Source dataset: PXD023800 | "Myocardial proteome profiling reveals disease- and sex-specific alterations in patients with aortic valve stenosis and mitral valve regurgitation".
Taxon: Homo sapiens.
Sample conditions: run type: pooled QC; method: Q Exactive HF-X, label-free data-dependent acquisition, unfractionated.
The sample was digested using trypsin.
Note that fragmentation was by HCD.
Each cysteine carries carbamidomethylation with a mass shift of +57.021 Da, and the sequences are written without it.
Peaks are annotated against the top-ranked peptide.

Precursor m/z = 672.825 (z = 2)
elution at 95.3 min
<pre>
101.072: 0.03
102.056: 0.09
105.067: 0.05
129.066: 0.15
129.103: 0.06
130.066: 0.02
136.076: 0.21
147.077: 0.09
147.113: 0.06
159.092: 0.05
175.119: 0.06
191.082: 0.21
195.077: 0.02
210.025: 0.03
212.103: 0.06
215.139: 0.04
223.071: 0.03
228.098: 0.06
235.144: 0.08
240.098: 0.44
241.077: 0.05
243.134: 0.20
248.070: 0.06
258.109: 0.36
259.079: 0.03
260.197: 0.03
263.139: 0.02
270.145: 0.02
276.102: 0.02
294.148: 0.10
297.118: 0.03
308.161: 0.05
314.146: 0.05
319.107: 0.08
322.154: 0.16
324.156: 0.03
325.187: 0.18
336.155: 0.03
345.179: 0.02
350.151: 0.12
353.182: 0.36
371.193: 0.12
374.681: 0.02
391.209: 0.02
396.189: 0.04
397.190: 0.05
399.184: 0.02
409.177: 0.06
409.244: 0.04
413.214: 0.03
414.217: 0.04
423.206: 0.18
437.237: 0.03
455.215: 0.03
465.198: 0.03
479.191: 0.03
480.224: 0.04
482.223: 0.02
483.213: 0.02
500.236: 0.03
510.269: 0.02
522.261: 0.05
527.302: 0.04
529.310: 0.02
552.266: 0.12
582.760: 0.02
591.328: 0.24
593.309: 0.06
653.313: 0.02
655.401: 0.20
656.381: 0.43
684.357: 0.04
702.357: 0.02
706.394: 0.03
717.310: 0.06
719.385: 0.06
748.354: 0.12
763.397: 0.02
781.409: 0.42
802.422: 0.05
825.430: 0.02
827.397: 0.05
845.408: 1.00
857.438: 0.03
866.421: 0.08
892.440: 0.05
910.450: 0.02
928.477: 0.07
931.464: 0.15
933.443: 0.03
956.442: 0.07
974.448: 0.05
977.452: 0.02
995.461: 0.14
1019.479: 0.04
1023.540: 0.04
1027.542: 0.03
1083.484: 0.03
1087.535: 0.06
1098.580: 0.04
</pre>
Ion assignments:
101.072 → immonium Q
102.056 → a1
129.103 → y1-H2O
147.113 → y1
240.098 → b2-H2O
258.109 → b2
294.148 → y2
324.156 → int(EPP)
345.179 → y3-CH4SO
353.182 → b3-H2O
371.193 → b3
374.681 → y6^2
391.209 → y7-CH4SO^2
409.177 → y3
423.206 → y7^2
437.237 → int(LEPP)
455.215 → int(PEID)
482.223 → b4-H2O
483.213 → b4-NH3
500.236 → b4
522.261 → y4
552.266 → int(PPEID)
684.357 → y6-CH4SO
748.354 → y6
781.409 → y7-CH4SO
827.397 → y7-H2O
845.408 → y7
910.450 → y8-CH4SO
956.442 → y8-H2O
974.448 → y8
1023.540 → y9-CH4SO
1087.535 → y9
Peptide candidates:
1. EQLEPPEIDM(+15.99)K (prob. 99%)
Modifications: oxidation on M10
Elemental formula: C57H93N13O22S
Theoretical neutral mass: 1343.6279 Da
Cleavages seen: 8 of 10
Source protein: Titin (TTN, Q8WZ42)
Location: 27396-27406
Precursor neutral mass: 1343.635 Da
Order not shown by the fragments: E1-Q2, P6-E7
Probably mixed in: YWEM(+15.99)QPATFR/2 at m/z 672.81, with y1 175.119, b2 350.151, b3 479.191, y5 591.328, y6 719.385, y7 866.421, y8 995.461